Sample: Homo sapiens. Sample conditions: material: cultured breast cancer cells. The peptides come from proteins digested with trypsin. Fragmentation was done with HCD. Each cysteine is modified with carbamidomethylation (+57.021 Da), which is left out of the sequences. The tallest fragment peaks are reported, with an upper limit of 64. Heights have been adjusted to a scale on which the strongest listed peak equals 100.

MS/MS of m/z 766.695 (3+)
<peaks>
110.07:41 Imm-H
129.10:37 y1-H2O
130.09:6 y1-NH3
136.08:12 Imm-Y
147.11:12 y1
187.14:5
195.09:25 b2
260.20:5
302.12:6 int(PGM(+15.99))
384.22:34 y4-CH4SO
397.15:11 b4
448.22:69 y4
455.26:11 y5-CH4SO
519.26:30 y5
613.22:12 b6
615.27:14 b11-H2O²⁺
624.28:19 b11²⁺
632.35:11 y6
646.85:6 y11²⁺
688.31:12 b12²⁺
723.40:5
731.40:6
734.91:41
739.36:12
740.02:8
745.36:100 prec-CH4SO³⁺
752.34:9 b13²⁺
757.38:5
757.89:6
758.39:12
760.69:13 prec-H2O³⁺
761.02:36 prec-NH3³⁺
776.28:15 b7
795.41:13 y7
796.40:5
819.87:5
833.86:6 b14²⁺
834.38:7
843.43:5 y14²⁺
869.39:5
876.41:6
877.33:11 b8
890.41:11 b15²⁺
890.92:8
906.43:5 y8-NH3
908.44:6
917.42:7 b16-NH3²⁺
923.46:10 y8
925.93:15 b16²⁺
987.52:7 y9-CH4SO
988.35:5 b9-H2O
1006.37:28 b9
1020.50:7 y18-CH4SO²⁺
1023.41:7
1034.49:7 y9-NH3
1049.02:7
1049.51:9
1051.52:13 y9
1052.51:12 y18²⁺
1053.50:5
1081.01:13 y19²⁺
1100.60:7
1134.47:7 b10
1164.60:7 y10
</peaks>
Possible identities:
1. HGSDSEYTEKLQQYIAPGM(+15.99)K - 99%
Molecular formula: C99H152N26O35S | Theoretical neutral mass: 2297.0634 Da | Backbone bonds with an ion: 15 of 19 | Source protein: Ephrin type-B receptor 3 (EPHB3, P54753) | Organism: Homo sapiens | Neutral mass: 2297.063 Da | Order not fixed by the main ion series: S3-D4, S5-E6, P17-M19